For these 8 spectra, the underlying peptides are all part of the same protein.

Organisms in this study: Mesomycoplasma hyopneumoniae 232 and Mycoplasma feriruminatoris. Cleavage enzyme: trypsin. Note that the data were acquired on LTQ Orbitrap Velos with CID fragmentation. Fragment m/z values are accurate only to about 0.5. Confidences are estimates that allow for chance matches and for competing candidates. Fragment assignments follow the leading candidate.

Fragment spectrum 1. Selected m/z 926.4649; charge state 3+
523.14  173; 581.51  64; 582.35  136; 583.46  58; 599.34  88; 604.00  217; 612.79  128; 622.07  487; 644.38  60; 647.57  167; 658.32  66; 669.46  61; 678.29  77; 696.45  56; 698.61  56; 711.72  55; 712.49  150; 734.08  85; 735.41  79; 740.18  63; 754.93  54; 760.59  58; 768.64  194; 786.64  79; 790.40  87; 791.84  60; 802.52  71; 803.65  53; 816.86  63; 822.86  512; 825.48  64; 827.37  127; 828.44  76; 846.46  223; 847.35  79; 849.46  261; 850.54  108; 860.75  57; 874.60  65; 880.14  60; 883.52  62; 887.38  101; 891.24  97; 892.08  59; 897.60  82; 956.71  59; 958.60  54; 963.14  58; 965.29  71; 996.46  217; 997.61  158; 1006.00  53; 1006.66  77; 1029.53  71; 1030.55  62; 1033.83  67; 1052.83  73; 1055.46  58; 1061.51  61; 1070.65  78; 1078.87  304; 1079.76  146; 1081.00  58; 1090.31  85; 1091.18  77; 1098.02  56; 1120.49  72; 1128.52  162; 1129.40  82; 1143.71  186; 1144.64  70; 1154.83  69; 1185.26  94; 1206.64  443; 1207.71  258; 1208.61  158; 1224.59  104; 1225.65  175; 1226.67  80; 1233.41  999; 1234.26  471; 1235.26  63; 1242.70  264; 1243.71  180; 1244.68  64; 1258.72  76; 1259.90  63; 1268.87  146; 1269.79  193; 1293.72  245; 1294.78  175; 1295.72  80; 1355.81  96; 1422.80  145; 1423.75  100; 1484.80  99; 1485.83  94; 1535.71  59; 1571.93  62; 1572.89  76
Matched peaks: y_4 523.14; y_6 +IV 735.41; y_7 +N 849.46; y_8 +F 996.46; y_10 +PI 1206.64; y_10++ 604.00; y_11 +S 1293.72; y_11++ 647.57; y_12 +E 1422.80; y_13 +I 1535.71; y_13++ 768.64; y_19++ 1090.31; b_6 599.34; b_7 +I 712.49; b_8 +D 827.37; b_10 +SD 1029.53; b_11 +N 1143.71; b_12 +V 1242.70; b_12++ 622.07; b_13 +I 1355.81; b_14 +E 1484.80; b_15 +S 1571.93; b_20++ 1078.87; b_21++ +V 1128.52; b_22++ +N 1185.26; b_23++ +M(+15.99) 1258.72; b_6-NH3 582.35; b_12-H2O 1224.59; b_14-H2O++ 734.08; b_6-NH3 M+1 583.46; b_8 M+1 828.44; y_7 M+1 850.54; y_8 M+1 997.61; b_11 M+1 1144.64; y_10 M+1 1207.71; b_12 M+1 1243.71; y_11 M+1 1294.78; y_12 M+1 1423.75; b_14 M+1 1485.83; b_15 M+1 1572.89
Potential peptides:
1. QAATNIIDSDNVIESPIFNIVNM(+15.99)DK - 99%

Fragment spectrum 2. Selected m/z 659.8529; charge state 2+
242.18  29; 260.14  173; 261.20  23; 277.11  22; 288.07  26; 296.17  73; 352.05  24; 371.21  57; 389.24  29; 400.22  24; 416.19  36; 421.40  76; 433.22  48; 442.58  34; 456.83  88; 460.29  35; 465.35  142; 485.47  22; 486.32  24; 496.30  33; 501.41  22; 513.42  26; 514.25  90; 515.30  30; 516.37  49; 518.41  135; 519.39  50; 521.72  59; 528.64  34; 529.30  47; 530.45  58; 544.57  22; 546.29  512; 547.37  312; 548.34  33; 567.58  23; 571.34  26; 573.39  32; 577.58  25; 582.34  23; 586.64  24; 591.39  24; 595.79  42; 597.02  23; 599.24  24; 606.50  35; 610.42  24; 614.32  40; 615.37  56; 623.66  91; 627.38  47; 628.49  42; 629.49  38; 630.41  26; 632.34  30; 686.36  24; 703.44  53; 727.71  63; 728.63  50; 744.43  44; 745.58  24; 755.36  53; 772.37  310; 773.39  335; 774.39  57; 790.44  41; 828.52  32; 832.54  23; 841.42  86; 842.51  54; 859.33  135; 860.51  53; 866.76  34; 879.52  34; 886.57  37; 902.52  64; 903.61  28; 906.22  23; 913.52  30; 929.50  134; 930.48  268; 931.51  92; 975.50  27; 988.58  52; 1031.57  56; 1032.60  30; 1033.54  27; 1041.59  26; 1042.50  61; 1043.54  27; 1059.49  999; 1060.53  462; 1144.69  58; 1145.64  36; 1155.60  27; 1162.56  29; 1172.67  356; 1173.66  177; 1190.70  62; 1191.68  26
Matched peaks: y_2 +LK 260.14; y_3 +E 389.24; y_4 +A 460.29; y_7 +PES 773.39; y_8 +L 886.57; y_10 +EF 1162.56; b_3 +REF 433.22; b_4 +L 546.29; b_6 +PE 772.37; b_7 +S 859.33; b_8 +A 930.48; b_9 +E 1059.49; b_10 +L 1172.67; y_2-H2O 242.18; y_3-H2O 371.21; b_3-NH3 416.19; b_7-H2O 841.42; b_8-NH3 913.52; b_8-H2O++ 456.83; b_9-NH3 1042.50; b_10-NH3 1155.60; a_4 518.41; y_7 M+1 774.39; b_7-H2O M+1 842.51; b_7 M+1 860.51; b_8 M+1 931.51; b_9-NH3 M+1 1043.54; b_9 M+1 1060.53; b_10 M+1 1173.66
Potential peptides:
1. REFLPESAELK - 99%

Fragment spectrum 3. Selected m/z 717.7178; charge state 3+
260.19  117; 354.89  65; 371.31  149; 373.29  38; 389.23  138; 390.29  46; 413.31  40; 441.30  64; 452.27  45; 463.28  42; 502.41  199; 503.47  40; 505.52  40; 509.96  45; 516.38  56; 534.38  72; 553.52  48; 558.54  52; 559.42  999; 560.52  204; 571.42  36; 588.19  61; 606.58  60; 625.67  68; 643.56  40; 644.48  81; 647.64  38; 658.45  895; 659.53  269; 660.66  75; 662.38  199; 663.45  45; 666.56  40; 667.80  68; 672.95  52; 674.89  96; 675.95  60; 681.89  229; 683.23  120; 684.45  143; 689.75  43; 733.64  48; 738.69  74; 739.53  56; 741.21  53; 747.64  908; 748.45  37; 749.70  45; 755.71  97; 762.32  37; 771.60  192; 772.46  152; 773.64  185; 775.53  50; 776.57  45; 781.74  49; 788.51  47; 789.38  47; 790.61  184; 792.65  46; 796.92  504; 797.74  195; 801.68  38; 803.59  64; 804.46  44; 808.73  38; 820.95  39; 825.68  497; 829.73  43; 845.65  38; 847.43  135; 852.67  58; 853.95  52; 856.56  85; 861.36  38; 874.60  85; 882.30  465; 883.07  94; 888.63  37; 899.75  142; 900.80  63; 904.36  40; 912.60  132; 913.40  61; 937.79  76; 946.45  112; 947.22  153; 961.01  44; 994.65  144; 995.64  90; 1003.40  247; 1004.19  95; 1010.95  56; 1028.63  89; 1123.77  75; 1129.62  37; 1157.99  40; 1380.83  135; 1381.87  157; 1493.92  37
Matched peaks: y_2 +IK 260.19; y_3 +E 389.23; y_4 +L 502.41; y_5 +G 559.42; y_6 +V 658.45; y_7 +L 771.60; y_8 +Q 899.75; y_9 +E 1028.63; y_14++ 773.64; b_8 790.61; b_10 +GF 994.65; b_11 +E 1123.77; b_13 +EQ 1380.83; b_14 +L 1493.92; b_14++ 747.64; b_15++ +V 796.92; b_16++ +G 825.68; b_17++ +L 882.30; b_18++ +E 946.45; b_19++ +I 1003.40; y_3-H2O 371.31; b_5-H2O 441.30; b_9 or y_15++ 847.43; y_3 M+1 390.29; y_4 M+1 503.47; y_5 M+1 560.52; y_6 M+1 659.53; y_8 M+1 900.80; b_10 M+1 995.64
Potential peptides:
1. IGSNSFIAGFEEQLVGLEIK - 99%

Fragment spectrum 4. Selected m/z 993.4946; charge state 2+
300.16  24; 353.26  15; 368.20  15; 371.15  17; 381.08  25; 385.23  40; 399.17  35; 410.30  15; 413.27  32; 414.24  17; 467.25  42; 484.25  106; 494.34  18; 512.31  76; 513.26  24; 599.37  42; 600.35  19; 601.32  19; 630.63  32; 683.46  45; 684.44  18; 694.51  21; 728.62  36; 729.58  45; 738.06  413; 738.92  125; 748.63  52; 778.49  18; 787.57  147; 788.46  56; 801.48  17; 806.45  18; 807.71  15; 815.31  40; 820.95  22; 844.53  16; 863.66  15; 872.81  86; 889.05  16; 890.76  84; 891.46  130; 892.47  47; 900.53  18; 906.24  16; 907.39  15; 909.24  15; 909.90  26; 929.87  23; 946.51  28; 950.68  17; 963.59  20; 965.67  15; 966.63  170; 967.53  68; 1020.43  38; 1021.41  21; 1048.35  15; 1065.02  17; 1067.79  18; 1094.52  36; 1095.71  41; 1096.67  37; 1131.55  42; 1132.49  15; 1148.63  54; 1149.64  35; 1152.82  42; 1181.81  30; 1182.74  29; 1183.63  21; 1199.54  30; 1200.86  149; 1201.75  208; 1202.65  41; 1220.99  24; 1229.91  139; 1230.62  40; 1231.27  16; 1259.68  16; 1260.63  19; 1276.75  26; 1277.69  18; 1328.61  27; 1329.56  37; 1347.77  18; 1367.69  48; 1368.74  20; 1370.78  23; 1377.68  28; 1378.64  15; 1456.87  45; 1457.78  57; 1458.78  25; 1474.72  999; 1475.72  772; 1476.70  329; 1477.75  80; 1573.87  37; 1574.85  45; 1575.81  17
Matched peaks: y_5 599.37; y_7 +YE 891.46; y_8 +E 1020.43; y_9 +Q 1148.63; y_10 +Q 1276.75; y_11 +T 1377.68; y_12 +P 1474.72; y_12++ 738.06; y_13 +V 1573.87; y_13++ 787.57; y_15++ +GL 872.81; b_3 +LEG 300.16; b_4 +L 413.27; b_9 966.63; b_10 +E 1095.71; y_9-NH3 1131.55; b_12-NH3 1370.78; a_4 385.23; a_5 484.25; a_11 1230.62; y_5 M+1 600.35; y_7 M+1 892.47; b_9 M+1 967.53; y_8 M+1 1021.41; y_9-NH3 M+1 1132.49; y_9 M+1 1149.64; y_10 M+1 1277.69; y_11 M+1 1378.64; y_12 M+1 1475.72
Potential peptides:
1. LEGLVPTQQEYESHVEK - 99%

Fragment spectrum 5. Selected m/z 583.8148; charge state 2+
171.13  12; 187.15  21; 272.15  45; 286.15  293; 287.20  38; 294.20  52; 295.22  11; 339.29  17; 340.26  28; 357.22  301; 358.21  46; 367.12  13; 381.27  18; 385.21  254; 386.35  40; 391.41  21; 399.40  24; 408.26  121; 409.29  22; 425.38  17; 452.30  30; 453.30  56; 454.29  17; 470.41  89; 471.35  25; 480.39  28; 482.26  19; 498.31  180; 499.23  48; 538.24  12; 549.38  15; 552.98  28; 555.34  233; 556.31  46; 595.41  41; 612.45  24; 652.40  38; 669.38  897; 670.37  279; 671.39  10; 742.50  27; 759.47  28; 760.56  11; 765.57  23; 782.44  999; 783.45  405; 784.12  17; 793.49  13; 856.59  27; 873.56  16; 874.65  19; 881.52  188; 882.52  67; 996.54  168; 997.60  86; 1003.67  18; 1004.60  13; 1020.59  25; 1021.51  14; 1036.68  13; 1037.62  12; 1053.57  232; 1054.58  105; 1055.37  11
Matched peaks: y_2 +FK 294.20; y_3 +N 408.26; y_4 +F 555.34; y_5 +N 669.38; y_6 +I 782.44; y_7 +V 881.52; y_8 +D 996.54; y_9 +G 1053.57; b_3 +IGD 286.15; b_4 +V 385.21; b_5 +I 498.31; b_6 +N 612.45; b_7 +F 759.47; b_9 +NF 1020.59; y_5-NH3 652.40; b_5-H2O 480.39; b_6-NH3 595.41; b_7-NH3 742.50; b_8-NH3 856.59; a_4 357.22; a_5 470.41; b_4 M+1 386.35; y_3 M+1 409.29; b_5 M+1 499.23; y_4 M+1 556.31; y_5 M+1 670.37; b_7 M+1 760.56; y_6 M+1 783.45; y_7 M+1 882.52; y_8 M+1 997.60; b_9 M+1 1021.51; y_9 M+1 1054.58
Potential peptides:
1. IGDVINFNFK - 99%

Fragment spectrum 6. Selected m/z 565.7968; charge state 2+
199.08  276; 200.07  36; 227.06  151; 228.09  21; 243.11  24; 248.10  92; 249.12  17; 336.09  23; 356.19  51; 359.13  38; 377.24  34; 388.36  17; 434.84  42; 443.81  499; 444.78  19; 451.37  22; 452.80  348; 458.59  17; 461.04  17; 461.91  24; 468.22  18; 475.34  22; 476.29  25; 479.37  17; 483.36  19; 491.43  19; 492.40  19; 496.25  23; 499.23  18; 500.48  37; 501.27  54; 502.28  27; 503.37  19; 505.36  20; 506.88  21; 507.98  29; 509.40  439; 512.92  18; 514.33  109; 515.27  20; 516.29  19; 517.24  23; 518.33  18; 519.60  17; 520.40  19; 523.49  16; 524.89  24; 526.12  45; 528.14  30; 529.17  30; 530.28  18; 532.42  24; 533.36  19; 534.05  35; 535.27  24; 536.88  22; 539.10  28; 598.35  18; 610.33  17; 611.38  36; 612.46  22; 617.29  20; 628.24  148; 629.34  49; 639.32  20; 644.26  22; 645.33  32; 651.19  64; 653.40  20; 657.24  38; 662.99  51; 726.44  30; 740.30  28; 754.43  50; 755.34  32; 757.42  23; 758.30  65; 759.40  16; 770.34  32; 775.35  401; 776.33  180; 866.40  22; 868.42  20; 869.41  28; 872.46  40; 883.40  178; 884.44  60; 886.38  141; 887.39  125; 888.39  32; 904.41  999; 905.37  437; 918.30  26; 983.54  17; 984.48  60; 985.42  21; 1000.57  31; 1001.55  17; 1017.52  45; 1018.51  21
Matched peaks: y_2 +TK 248.10; y_3 +E 377.24; y_4 +H 514.33; y_5 +N 628.24; y_6 +F 775.35; y_7 +E 904.41; y_7++ 452.80; y_8 +I 1017.52; y_8++ 509.40; b_2 +LI 227.06; b_3 +E 356.19; b_5 +FN 617.29; b_6 +H 754.43; b_7 +E 883.40; b_8 +T 984.48; y_3-H2O 359.13; y_4-H2O 496.25; y_6-H2O 757.42; y_6-NH3 758.30; y_7-H2O 886.38; y_7-H2O++ 443.81; b_7-NH3 866.40; a_2 199.08; y_4 M+1 515.27; y_5 M+1 629.34; b_6 M+1 755.34; y_6-NH3 M+1 759.40; y_6 M+1 776.33; b_7 M+1 884.44; y_7 M+1 905.37; b_8 M+1 985.42; y_8 M+1 1018.51
Potential peptides:
1. LIEFNHETK - 99%

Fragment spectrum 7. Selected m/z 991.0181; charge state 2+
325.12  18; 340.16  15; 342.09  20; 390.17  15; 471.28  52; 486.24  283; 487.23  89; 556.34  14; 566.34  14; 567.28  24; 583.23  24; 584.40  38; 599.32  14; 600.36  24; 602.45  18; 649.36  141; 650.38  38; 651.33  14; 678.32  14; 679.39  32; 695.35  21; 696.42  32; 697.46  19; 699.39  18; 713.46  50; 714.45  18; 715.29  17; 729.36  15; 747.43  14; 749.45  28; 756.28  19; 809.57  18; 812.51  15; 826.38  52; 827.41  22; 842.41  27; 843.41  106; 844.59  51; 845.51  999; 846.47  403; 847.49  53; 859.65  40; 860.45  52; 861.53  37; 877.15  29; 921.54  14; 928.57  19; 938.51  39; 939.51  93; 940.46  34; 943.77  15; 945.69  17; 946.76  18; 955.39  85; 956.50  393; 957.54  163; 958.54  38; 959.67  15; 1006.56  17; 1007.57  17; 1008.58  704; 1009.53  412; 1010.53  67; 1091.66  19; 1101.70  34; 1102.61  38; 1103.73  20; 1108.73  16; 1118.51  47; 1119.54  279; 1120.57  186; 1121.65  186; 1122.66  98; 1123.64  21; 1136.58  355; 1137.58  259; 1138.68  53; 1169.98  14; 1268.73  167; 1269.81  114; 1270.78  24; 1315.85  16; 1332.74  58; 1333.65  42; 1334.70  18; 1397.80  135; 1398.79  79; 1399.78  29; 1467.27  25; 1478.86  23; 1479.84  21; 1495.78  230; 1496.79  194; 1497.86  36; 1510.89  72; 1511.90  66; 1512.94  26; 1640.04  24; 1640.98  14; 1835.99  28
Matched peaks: y_4 486.24; y_5 +Y 649.36; y_7 +PV 845.51; y_8 +Y 1008.58; y_9 +L 1121.65; y_10 +F 1268.73; y_11 +E 1397.80; y_12 +I 1510.89; y_13 +E 1640.04; y_14++ +L 877.15; b_4 471.28; b_5 +I 584.40; b_6 +E 713.46; b_7 +F 860.45; b_9 +LY 1136.58; b_11 +PV 1332.74; b_12 +Y 1495.78; b_5-H2O 566.34; b_5-NH3 567.28; b_6-H2O 695.35; b_6-NH3 696.42; b_7-H2O 842.41; b_7-NH3 843.41; b_8-H2O 955.39; b_8-NH3 956.50; b_9-H2O 1118.51; b_9-NH3 1119.54; b_12-NH3 1478.86; y_4 M+1 487.23; y_5 M+1 650.38; b_6-NH3 M+1 697.46; b_6 M+1 714.45; b_7-NH3 M+1 844.59; y_7 M+1 846.47; b_7 M+1 861.53; b_8-NH3 M+1 957.54; y_8 M+1 1009.53; b_9-NH3 M+1 1120.57; y_9 M+1 1122.66; b_9 M+1 1137.58; y_10 M+1 1269.81; b_11 M+1 1333.65; y_11 M+1 1398.79; b_12-NH3 M+1 1479.84; b_12 M+1 1496.79; y_12 M+1 1511.90; y_13 M+1 1640.98
Potential peptides:
1. NNLEIEFLYPVYPEIK - 99%

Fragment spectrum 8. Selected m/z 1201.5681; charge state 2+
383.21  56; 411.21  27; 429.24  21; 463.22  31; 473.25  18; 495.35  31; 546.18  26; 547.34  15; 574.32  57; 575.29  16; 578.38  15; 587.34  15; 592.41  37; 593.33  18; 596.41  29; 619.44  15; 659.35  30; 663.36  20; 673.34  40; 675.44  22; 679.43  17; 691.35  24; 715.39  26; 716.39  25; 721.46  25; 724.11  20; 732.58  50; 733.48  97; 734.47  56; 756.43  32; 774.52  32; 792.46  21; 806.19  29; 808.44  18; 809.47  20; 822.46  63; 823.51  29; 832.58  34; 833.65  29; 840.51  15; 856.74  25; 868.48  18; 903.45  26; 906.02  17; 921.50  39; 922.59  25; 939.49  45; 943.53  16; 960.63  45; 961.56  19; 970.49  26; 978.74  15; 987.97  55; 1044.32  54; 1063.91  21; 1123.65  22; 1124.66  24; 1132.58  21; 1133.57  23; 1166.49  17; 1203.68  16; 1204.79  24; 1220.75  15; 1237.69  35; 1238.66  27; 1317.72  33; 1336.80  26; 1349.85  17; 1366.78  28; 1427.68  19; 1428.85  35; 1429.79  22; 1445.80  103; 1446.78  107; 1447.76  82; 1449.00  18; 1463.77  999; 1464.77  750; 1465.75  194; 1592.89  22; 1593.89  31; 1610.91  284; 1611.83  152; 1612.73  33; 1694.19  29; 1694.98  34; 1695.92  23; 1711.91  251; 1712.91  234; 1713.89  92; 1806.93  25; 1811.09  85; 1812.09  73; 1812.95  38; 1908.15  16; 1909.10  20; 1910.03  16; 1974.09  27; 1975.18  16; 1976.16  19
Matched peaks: y_4 495.35; y_5 +T 596.41; y_6 +H 733.48; y_7 +V 832.58; y_8 +Q 960.63; y_9 +Y 1123.65; y_10 +N 1237.69; y_11 +E 1366.78; y_12 +P 1463.77; y_12++ 732.58; y_13 +F 1610.91; y_13++ 806.19; y_14 +T 1711.91; y_15 +V 1811.09; y_16 +Y 1974.09; y_17++ +I 1044.32; b_4 429.24; b_5 +Y 592.41; b_6 +V 691.35; b_7 +T 792.46; b_8 +F 939.49; b_15 1806.93; y_6-H2O 715.39; y_12-H2O 1445.80; y_12-NH3 1446.78; y_13-H2O 1592.89; y_13-NH3 1593.89; y_14-NH3 1694.98; b_4-H2O 411.21; b_5-H2O 574.32; b_6-H2O 673.34; b_7-H2O 774.52; b_8-H2O 921.50; a_6 663.36; b_5-H2O M+1 575.29; b_5 M+1 593.33; y_6 M+1 734.47; b_8-H2O M+1 922.59; y_8 M+1 961.56; y_10 M+1 1238.66; y_12-NH3 M+1 1447.76; y_12 M+1 1464.77; y_13 M+1 1611.83; y_14-NH3 M+1 1695.92; y_14 M+1 1712.91; y_15 M+1 1812.09; y_16 M+1 1975.18
Potential peptides:
1. EADIYVTFPENYQVHTYANK - 99%

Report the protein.
Trigger factor (tig, Q601G9, Mesomycoplasma hyopneumoniae).

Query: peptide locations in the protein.
REFLPESAELK (4-14), QAATNIIDSDNVIESPIFNIVNMDK (78-102), NNLEIEFLYPVYPEIK (103-118), IGDVINFNFK (162-171), IGSNSFIAGFEEQLVGLEIK (191-210), EADIYVTFPENYQVHTYANK (212-231), LEGLVPTQQEYESHVEK (370-386), LIEFNHETK (420-428).

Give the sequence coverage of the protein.
128 of the 465 residues, or 28%.